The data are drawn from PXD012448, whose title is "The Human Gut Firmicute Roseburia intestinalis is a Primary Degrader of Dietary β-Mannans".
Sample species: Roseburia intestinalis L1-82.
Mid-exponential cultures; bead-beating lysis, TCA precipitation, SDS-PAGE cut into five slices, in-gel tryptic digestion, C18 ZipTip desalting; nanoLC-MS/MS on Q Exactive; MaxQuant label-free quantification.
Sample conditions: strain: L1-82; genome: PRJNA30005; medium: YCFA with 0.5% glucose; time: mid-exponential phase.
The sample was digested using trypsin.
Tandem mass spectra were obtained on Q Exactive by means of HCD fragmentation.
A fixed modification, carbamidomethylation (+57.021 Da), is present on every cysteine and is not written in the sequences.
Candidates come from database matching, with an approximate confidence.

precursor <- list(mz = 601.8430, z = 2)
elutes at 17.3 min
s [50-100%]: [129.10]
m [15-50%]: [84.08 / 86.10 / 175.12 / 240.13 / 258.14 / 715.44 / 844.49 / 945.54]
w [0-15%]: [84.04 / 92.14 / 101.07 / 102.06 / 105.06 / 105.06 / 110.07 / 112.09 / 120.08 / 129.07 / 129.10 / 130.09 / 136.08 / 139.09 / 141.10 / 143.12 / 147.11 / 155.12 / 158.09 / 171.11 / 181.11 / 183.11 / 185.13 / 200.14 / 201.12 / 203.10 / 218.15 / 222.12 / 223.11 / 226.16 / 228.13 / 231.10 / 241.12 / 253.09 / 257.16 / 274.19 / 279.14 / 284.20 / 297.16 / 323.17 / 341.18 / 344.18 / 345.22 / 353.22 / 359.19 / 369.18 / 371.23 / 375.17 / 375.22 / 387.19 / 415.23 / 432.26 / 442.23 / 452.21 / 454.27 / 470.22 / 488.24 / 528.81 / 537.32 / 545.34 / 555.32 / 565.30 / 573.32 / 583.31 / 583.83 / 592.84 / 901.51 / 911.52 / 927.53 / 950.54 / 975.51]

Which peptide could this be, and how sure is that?
EKTEIGISAVR - 99%

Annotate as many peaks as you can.
175.12 (y1), 274.19 (y2), 345.22 (y3), 432.26 (y4), 545.34 (y5), 715.44 (y7), 844.49 (y8), 945.54 (y9), 537.32 (y10++), 258.14 (b2), 359.19 (b3), 488.24 (b4), 158.09 (y1-NH3), 257.16 (y2-NH3), 415.23 (y4-NH3), 927.53 (y9-H2O), 240.13 (b2-H2O), 241.12 (b2-NH3), 341.18 (b3-H2O), 470.22 (b4-H2O), 583.31 (b5-H2O), 102.06 (a1), 592.84 (p-H2O++), 143.12 (internal-IG-CO), 171.11 (internal-IG), 183.11 (internal-IS-H2O), 201.12 (internal-IS), 203.10 (internal-TE-CO), 231.10 (internal-TE), 284.20 (internal-IGI), 344.18 (internal-TEI), 371.23 (internal-IGIS), 84.04 (immonium E-H2O), 84.08 (immonium K-NH3), 86.10 (immonium L/I), 112.09 (immonium R-NH3)